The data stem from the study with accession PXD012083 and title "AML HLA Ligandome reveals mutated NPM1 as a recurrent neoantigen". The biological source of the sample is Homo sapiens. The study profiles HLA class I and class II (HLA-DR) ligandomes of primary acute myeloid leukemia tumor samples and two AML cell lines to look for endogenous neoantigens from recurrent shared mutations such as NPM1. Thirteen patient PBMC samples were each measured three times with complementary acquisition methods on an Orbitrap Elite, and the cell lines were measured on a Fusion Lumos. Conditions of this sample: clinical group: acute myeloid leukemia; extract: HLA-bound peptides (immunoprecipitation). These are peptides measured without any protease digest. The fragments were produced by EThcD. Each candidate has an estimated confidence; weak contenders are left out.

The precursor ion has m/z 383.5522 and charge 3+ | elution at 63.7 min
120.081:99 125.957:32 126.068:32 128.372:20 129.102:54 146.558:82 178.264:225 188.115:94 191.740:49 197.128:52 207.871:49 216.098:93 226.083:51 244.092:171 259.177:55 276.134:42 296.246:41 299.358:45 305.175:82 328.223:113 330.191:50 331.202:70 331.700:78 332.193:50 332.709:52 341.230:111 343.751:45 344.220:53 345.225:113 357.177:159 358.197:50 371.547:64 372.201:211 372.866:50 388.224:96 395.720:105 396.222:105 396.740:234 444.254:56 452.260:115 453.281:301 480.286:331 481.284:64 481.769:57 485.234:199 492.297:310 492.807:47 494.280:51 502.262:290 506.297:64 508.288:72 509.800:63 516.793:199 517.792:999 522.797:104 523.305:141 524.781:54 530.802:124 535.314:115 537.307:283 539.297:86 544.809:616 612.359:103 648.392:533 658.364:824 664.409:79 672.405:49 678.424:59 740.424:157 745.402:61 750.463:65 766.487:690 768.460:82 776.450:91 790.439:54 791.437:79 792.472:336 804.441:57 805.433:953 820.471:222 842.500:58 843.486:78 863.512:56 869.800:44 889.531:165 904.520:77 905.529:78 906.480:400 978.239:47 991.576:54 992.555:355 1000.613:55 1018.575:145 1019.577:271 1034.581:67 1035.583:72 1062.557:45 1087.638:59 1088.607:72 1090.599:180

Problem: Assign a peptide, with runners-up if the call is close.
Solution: NELQRFTKL
Assignment confidence: 99%

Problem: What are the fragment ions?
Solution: 664.41 [y5+], 332.71 [y5++], 792.47 [y6+], 396.74 [y6++], 453.28 [y7++], 1034.58 [y8+], 345.23 [z3+], 492.30 [z4+], 648.39 [z5+], 776.45 [z6+], 889.53 [z7+], 1018.58 [z8+], 509.80 [z8++], 244.09 [b2+], 357.18 [b3+], 485.23 [b4+], 502.26 [c4+], 658.36 [c5+], 805.43 [c6+], 906.48 [c7+], 517.79 [c8++], 344.22 [y3-NH3+], 388.22 [y6-NH3++], 226.08 [b2-H2O+], 216.10 [a2+], 120.08 [immonium F], 1035.58 [y8+ iso1]